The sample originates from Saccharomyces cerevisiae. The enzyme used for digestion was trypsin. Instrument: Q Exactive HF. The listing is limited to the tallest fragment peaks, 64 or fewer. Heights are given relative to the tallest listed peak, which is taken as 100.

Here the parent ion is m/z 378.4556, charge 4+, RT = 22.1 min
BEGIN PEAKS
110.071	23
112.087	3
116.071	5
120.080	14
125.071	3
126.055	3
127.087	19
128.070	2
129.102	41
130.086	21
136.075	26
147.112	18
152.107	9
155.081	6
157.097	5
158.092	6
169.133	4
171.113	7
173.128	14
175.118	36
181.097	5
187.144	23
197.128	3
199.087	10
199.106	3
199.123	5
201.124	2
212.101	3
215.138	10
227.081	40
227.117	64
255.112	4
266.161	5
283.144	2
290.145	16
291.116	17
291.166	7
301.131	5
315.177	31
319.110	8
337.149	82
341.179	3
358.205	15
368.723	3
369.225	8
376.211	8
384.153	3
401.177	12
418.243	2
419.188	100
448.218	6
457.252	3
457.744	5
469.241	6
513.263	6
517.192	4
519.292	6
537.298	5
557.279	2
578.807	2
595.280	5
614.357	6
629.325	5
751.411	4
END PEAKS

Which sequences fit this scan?
VGPTIEYHKQPNK (firm, 99%)

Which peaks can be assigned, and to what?
| m/z | ion |
|---|---|
| 147.112 | y1 |
| 358.205 | y3 |
| 614.357 | y5 |
| 751.411 | y6 |
| 376.211 | y6++ |
| 457.744 | y7++ |
| 578.807 | y9++ |
| 629.325 | y10++ |
| 157.097 | b2 |
| 130.086 | y1-NH3 |
| 341.179 | y3-NH3 |
| 469.241 | y4-NH3 |
| 513.263 | y8-H2O++ |
| 129.102 | a2 |
| 557.279 | internal YHKQ |
| 110.071 | immonium H |
| 136.075 | immonium Y |

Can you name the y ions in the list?
y1, y3, y5, y6, y7, y9 and y10.

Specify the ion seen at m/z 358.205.
At m/z 358.205 the ion is y3, which denotes the last 3 residues (PNK), charge 1+.

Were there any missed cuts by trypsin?
It contains 1, located after K9.

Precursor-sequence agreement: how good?
Since the calculated m/z is 378.4558, the error works out to -0.5 ppm.